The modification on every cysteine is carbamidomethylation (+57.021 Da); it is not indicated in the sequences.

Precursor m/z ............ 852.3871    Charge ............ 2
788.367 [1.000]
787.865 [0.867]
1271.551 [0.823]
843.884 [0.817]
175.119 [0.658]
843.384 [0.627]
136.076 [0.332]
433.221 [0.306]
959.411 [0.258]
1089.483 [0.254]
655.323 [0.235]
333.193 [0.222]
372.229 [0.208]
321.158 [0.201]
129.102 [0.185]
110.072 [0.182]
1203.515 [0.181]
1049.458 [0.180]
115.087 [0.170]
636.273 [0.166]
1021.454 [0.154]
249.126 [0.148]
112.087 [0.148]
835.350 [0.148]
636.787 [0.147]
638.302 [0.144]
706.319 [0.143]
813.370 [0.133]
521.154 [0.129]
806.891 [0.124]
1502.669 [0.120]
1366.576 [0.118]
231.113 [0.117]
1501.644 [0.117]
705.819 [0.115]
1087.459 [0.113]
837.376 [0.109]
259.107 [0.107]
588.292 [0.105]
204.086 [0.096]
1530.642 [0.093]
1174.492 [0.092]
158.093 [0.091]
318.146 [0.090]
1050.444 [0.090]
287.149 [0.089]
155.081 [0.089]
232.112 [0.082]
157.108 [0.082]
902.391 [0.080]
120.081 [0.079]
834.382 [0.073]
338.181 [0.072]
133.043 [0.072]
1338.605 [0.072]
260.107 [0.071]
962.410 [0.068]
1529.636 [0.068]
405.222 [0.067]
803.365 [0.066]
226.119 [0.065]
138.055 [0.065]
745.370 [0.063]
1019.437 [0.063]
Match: EFRPSQGCSPGYYR (99%)
Formula: C74H106N22O23S; Precursor mass error: +4.4 ppm; Matched intensity: 73%; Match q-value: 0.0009; Observed mass: 1702.760 Da; Specificity: one end was not made by the enzyme; Order taken from the database: F2-R3, P10-G11
Interpreted peaks:
y1	175.119
y2	338.181
y5	655.323
y7	902.391
y8	959.411
y9	1087.459
y10	1174.492
y11	1271.551
y11 2+	636.273
y13 2+	787.865
b3	433.221
b6	745.370
b8	962.410
b9	1049.458
b11	1203.515
b12	1366.576
b13	1529.636
y1-H2O	157.108
y1-NH3	158.093
y2-NH3	321.158
y5-NH3	638.302
y12-NH3 2+	705.819
b2-H2O	259.107
a2	249.126
a3	405.222
a9	1021.454
parent-H2O 2+	843.384
parent-NH3 2+	843.884
internal PG	155.081
internal PGY	318.146
immonium R-NH3	112.087
immonium F	120.081
immonium C(cam)	133.043
immonium Y	136.076
y12-NH3 2+ isotope	706.319
y13 2+ isotope	788.367
b13 isotope	1530.642

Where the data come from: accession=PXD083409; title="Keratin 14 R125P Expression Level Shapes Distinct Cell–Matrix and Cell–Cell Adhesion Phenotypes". Organism of origin: Homo sapiens. For digestion, trypsin was used. The mass spectrometer used for acquisition was Q Exactive HF.